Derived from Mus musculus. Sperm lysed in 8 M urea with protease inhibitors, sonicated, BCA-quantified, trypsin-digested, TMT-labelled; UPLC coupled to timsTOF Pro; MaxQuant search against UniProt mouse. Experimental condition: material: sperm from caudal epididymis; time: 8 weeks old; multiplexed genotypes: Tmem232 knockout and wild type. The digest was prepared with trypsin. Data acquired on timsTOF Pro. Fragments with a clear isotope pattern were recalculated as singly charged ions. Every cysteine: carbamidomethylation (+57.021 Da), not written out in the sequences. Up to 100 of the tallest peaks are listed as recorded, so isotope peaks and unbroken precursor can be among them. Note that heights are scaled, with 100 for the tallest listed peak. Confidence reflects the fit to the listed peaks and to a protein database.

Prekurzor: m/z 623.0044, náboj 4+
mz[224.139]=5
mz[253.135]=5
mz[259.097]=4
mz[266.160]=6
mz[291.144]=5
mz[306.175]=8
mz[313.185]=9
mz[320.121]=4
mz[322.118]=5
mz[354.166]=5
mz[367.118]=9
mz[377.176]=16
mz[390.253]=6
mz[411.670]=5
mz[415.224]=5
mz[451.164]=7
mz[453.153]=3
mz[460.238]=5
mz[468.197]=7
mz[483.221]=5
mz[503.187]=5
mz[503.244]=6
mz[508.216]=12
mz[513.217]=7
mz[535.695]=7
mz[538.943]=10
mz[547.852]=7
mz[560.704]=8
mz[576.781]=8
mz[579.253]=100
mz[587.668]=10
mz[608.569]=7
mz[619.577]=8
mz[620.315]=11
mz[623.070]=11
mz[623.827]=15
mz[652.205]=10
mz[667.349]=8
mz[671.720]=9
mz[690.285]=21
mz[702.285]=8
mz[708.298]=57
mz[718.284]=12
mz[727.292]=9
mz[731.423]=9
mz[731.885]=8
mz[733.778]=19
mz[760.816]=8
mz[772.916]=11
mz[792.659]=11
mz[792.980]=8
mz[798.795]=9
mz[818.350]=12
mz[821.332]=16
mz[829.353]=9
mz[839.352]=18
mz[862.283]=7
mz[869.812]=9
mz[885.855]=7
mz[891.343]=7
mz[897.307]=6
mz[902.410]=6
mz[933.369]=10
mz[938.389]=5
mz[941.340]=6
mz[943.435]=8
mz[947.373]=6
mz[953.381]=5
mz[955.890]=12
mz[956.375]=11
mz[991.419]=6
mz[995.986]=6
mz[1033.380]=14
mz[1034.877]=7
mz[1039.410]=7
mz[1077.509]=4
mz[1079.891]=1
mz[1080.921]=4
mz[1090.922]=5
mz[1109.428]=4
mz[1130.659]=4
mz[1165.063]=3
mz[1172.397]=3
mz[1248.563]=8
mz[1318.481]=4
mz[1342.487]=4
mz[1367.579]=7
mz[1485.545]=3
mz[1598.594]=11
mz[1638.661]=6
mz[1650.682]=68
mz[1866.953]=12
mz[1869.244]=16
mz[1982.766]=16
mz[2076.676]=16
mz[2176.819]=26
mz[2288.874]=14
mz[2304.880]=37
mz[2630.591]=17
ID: IAQLEEELEEEQGNMEAMSDR with a calcium ion in place of two protons (+37.947 Da) (unlocalised) - 0.40 / other - 0.60
Observed mass: 2487.988 Da
Peak assignments:
- y3, 377.176
- y4, 508.216
- y5, 579.253
- y6, 708.298
- y8, 953.381
- y14, 1638.661
- y18, 2176.819
- y19, 2304.880
- b3, 313.185
- b14, 1650.682
- y6-H2O, 690.285
- y7-H2O, 821.332